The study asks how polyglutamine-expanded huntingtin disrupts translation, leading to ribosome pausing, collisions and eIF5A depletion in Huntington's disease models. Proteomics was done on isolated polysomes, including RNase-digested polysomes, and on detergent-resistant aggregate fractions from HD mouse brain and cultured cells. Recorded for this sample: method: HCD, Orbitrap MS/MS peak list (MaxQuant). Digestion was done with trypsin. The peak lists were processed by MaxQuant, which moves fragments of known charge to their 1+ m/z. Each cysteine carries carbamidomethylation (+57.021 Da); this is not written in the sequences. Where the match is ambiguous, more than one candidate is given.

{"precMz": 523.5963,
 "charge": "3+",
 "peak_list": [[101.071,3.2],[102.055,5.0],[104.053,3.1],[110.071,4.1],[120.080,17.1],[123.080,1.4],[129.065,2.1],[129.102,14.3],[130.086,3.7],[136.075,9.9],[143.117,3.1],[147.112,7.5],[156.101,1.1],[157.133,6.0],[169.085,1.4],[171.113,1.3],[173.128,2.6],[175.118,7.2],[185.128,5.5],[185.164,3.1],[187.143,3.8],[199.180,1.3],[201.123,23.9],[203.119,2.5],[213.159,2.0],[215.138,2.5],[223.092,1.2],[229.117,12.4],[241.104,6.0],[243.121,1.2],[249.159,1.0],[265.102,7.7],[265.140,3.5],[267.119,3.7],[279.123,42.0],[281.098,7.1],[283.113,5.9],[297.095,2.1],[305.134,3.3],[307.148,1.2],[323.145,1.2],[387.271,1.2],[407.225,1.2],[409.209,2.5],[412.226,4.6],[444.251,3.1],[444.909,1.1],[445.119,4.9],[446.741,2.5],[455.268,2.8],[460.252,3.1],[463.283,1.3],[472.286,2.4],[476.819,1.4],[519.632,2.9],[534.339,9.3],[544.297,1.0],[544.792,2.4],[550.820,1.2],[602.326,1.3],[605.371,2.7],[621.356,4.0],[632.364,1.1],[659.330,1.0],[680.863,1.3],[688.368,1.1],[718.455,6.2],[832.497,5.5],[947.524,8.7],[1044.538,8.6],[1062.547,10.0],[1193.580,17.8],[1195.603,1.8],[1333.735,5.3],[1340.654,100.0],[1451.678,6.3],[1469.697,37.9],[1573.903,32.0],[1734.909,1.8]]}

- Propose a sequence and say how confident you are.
  VEFMDDTSRSIIR, probability 0.99

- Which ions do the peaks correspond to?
  1340.654: y11+, 1469.697: y12+, 201.123: a2+, 1193.580: y10+, 120.080: Imm-F, 229.117: b2+, 1062.547: y9+, 947.524: y8+, 1044.538: y9-H2O+, 175.118: y1+, 1451.678: y12-H2O+, 832.497: y7+, 102.055: Imm-E, 104.053: Imm-M, 444.251: internal SRSI

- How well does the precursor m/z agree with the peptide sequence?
  m/z (calc) = 523.5961; error = +0.4 ppm.

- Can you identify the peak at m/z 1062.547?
  The m/z 1062.547 peak is y9+, meaning the last 9 residues (DDTSRSIIR), charge 1+.

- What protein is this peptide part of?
  Small ribosomal subunit protein eS28 (RPS28, P62857, Homo sapiens), residues 32 to 44.